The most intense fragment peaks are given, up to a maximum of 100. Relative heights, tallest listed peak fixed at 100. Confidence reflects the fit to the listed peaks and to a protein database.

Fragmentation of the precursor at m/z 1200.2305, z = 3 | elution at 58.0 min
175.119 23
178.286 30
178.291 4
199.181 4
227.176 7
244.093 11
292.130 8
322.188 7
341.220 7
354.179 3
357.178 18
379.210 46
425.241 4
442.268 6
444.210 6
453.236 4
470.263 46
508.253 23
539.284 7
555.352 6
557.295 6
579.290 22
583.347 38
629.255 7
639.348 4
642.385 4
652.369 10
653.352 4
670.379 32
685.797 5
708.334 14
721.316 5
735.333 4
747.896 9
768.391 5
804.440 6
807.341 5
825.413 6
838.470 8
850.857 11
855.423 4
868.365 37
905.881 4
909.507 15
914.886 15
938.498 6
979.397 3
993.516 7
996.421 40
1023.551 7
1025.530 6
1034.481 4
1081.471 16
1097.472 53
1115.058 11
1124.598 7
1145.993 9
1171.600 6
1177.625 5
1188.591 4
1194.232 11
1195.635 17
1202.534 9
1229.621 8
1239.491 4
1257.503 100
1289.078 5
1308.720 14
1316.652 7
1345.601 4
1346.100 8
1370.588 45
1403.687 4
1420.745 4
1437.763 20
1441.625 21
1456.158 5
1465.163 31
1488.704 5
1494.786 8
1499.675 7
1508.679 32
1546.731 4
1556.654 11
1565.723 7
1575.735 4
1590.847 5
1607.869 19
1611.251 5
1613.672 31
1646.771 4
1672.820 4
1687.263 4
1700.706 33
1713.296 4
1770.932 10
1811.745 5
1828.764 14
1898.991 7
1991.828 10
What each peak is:
m/z 175.119: y1
m/z 322.188: y2
m/z 379.210: y3
m/z 508.253: y4
m/z 579.290: y5
m/z 708.334: y6
m/z 868.365: y7
m/z 996.421: y8
m/z 1097.472: y9
m/z 1257.503: y10
m/z 629.255: y10^2
m/z 1370.588: y11
m/z 685.797: y11^2
m/z 1441.625: y12
m/z 721.316: y12^2
m/z 1556.654: y13
m/z 1613.672: y14
m/z 807.341: y14^2
m/z 1700.706: y15
m/z 850.857: y15^2
m/z 1828.764: y16
m/z 914.886: y16^2
m/z 1991.828: y17
m/z 1081.471: y19^2
m/z 1145.993: y20^2
m/z 1202.534: y21^2
m/z 1345.601: y24^2
m/z 1465.163: y27^2
m/z 1508.679: y28^2
m/z 227.176: b2
m/z 341.220: b3
m/z 470.263: b4
m/z 583.347: b5
m/z 670.379: b6
m/z 838.470: b8
m/z 909.507: b9
m/z 1023.551: b10
m/z 1124.598: b11
m/z 1195.635: b12
m/z 1308.720: b13
m/z 1437.763: b14
m/z 1494.786: b15
m/z 1607.869: b16
m/z 1770.932: b17
m/z 1898.991: b18
m/z 979.397: y8-17
m/z 1239.491: y10-18
m/z 1811.745: y16-17
m/z 905.881: y16-18^2
m/z 1456.158: y27-18^2
m/z 1499.675: y28-18^2
m/z 453.236: b4-17
m/z 652.369: b6-18
m/z 653.352: b6-17
m/z 1177.625: b12-18
m/z 1420.745: b14-17
m/z 1590.847: b16-17
m/z 199.181: a2
m/z 442.268: a4
m/z 555.352: a5
m/z 642.385: a6
m/z 1194.232: precursor-18^3
m/z 244.093: int(NE)
m/z 292.130: int(YQ)
m/z 354.179: int(PAAN)
m/z 357.178: int(INE)
m/z 444.210: int(NEIS)
m/z 1346.100: y24^2 M+1
Likeliest peptide: IINEISPAANTALEGLYQSGDALC[Carbamidomethyl]TQC[Carbamidomethyl]EAEGFR (99%)
Modifications: carbamidomethylation on C24 and carbamidomethylation on C27; Calculated monoisotopic mass: 3597.6716 Da; Backbone bonds with an ion: 30 of 32; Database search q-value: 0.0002; Protein: Aminopeptidase N (pepN, P04825)

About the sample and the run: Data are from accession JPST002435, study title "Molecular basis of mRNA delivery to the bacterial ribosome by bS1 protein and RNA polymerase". The biological source of the sample is Escherichia coli. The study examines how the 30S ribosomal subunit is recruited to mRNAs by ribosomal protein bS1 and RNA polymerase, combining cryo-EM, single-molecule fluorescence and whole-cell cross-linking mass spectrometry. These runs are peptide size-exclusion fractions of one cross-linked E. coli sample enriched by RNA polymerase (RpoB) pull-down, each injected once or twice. Recorded for this sample: fraction: peptide SEC fraction 6. The protease used was trypsin. The peptide ions were fragmented by HCD; the mass spectrometer was Orbitrap Fusion Lumos.